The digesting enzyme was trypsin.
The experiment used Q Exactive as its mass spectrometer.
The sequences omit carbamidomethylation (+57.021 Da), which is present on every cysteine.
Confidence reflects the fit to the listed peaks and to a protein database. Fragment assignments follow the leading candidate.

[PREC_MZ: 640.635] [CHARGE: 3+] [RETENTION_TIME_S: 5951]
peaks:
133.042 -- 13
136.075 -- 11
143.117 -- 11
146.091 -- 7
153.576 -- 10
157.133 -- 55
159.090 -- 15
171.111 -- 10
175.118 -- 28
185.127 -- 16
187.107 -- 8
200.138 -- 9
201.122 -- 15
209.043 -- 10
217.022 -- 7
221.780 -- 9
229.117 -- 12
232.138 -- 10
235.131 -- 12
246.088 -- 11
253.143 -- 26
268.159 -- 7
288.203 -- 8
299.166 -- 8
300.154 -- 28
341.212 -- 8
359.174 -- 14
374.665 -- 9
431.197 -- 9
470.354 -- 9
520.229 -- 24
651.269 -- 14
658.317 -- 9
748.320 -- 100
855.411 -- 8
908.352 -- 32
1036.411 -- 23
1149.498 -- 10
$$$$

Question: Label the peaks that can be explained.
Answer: 748.320 y6, 157.133 a2, 908.352 y7, 175.118 y1, 300.154 b3, 520.229 y4, 1036.411 y8, 185.127 b2, 201.122 internal ID-CO, 651.269 y5, 359.174 internal LMN, 133.042 imm(C(cam)), 229.117 internal ID, 246.088 internal MN, 232.138 y2, 1149.498 y9, 658.317 b6, 374.665 y6^2+

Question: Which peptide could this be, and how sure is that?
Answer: AIDLMNLLQCPMCQGR
Confidence in the match: 99%
Lower-ranked matches: n/a

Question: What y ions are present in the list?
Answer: y1, y2, y4, y5, y6, y7, y8 and y9.

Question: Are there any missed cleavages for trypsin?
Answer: Zero.

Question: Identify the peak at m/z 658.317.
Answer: m/z 658.317 is b6: the first 6 residues (AIDLMN), charge 1+.